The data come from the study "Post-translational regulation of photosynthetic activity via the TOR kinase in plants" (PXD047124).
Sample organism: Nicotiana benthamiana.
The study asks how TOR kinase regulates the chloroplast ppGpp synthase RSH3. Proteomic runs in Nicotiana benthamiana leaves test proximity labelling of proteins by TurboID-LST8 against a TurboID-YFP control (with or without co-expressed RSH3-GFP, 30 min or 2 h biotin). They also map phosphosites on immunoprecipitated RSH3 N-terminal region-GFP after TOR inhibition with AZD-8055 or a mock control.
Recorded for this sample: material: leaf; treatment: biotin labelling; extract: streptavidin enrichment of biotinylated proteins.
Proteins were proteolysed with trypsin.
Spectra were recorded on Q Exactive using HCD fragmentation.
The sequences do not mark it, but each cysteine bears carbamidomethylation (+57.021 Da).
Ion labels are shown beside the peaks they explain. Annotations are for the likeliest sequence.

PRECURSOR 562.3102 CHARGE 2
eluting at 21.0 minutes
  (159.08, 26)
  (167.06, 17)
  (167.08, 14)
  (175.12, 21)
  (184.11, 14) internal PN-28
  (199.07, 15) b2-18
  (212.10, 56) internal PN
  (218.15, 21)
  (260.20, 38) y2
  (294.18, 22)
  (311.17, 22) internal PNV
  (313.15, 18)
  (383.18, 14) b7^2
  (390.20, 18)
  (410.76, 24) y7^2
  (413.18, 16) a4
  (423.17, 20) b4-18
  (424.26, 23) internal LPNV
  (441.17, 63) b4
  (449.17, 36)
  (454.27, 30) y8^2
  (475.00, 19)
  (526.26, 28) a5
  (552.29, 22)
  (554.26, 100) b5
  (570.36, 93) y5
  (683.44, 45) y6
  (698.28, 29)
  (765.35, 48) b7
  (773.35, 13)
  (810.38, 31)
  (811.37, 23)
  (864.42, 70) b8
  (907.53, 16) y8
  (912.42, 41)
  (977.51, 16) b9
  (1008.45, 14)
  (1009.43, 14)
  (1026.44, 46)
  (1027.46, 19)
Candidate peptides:
* DTSHLPNVLK [0.50]
* DTSHIPNVLK [0.50]
Leucine and isoleucine cannot be told apart here.
Observed mass: 1122.606 Da